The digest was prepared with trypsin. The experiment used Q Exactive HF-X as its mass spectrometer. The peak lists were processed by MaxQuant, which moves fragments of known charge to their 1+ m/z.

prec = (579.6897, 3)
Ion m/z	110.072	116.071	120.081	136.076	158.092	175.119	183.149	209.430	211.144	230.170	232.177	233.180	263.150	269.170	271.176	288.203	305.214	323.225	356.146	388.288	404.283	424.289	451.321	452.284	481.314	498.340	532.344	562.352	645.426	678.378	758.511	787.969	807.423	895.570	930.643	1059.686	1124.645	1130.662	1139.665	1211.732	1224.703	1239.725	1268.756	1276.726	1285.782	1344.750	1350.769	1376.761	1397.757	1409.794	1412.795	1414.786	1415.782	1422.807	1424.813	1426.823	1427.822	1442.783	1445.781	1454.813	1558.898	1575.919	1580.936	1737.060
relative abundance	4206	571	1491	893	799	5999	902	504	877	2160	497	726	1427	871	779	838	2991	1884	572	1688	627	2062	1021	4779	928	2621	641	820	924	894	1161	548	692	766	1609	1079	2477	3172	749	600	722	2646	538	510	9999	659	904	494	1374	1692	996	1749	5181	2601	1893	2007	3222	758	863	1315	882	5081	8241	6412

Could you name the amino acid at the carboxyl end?
Arginine, symbol R.

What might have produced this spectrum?
(+304.21)-FPEEK(+304.21)PLLR (confidence 0.99)

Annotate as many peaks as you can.
| m/z | ion |
|---|---|
| 175.119 | y(1) |
| 288.203 | y(2) |
| 498.340 | y(4) |
| 930.643 | y(5) |
| 1059.686 | y(6) |
| 1285.782 | y(8) |
| 452.284 | b(1) |
| 678.378 | b(3) |
| 807.423 | b(4) |
| 1239.725 | b(5) |
| 158.092 | y(1)-NH3 |
| 271.176 | y(2)-NH3 |
| 481.314 | y(4)-NH3 |
| 1268.756 | y(8)-NH3 |
| 424.289 | a(1) |
| 1211.732 | a(5) |
| 1737.060 | prec |
| 356.146 | int PEE |
| 120.081 | imm F |
| 305.214 | whole tag |

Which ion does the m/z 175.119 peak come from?
The peak at m/z 175.119 is y(1): the last residue (R), charge 1+.

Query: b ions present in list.
b1, b3, b4 and b5.

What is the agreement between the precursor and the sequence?
The error is -0.5 ppm relative to the theoretical m/z of 579.6900.